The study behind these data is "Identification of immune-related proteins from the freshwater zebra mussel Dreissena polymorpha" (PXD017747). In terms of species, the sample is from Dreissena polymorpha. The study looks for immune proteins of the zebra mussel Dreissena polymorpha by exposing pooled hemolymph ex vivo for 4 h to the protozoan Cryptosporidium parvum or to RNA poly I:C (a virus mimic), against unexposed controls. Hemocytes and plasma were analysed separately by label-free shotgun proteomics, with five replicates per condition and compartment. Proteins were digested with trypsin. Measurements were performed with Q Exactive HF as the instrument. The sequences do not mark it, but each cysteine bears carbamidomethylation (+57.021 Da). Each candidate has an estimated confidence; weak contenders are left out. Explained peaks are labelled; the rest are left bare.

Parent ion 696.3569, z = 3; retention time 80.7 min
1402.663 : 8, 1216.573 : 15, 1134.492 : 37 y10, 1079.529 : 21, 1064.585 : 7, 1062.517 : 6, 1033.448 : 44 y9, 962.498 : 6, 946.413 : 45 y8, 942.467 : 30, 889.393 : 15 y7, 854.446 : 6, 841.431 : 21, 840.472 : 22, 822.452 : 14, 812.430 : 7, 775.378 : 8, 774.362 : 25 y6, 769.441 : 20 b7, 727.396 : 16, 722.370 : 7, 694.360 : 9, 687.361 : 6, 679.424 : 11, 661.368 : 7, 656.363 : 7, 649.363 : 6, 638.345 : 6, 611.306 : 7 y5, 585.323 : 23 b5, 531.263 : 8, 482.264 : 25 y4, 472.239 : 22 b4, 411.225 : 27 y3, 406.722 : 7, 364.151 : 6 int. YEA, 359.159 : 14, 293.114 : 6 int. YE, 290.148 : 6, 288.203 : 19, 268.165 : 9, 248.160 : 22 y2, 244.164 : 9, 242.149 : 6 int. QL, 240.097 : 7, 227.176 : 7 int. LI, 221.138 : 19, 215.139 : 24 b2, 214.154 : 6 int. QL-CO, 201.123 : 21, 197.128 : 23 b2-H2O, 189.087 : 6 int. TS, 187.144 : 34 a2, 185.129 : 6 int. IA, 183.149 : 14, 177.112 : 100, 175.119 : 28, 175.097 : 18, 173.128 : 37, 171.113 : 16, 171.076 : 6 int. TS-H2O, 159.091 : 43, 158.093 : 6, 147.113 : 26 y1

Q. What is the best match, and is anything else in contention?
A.
  LTEQLIAAITSGDYEAYTK - near certain